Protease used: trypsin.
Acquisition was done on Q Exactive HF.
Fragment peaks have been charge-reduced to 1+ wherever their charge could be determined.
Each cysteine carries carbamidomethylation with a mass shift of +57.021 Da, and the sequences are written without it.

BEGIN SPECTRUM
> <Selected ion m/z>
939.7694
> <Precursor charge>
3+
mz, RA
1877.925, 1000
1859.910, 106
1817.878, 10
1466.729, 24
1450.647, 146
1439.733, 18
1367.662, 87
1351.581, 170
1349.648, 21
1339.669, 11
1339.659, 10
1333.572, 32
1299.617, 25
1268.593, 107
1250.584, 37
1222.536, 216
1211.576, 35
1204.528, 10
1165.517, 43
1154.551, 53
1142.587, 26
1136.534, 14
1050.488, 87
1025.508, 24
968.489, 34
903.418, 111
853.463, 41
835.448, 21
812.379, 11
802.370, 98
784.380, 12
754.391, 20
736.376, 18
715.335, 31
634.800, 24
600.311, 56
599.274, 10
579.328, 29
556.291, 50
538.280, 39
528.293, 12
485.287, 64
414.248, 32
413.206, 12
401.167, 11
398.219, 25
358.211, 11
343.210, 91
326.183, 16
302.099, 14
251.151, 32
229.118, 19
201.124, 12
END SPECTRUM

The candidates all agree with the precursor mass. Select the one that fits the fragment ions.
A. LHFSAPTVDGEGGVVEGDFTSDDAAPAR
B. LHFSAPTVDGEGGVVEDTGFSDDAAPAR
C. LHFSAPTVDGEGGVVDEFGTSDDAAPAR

Option A, LHFSAPTVDGEGGVVEGDFTSDDAAPAR. b and y ions with a match: 25 for A, 22 for B and 22 for C.

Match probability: 98%
Identified fragments:
201.124 internal-TV
229.118 internal-VE
251.151 b2
302.099 internal-DGE
326.183 y3-NH3
343.210 y3
398.219 b3
401.167 internal-VDGE
413.206 internal-PTVD
414.248 y4
485.287 y5
528.293 a5
538.280 b5-H2O
556.291 b5
600.311 y6
634.800 b13²⁺
715.335 y7
736.376 b7-H2O
754.391 b7
802.370 y8
835.448 b8-H2O
853.463 b8
903.418 y9
968.489 b9
1025.508 b10
1050.488 y10
1136.534 b11-H2O
1154.551 b11
1165.517 y11
1204.528 y12-H2O
1211.576 b12
1222.536 y12
1250.584 b13-H2O
1268.593 b13
1333.572 y13-H2O
1339.669 a14
1349.648 b14-H2O
1351.581 y13
1367.662 b14
1450.647 y14
1466.729 b15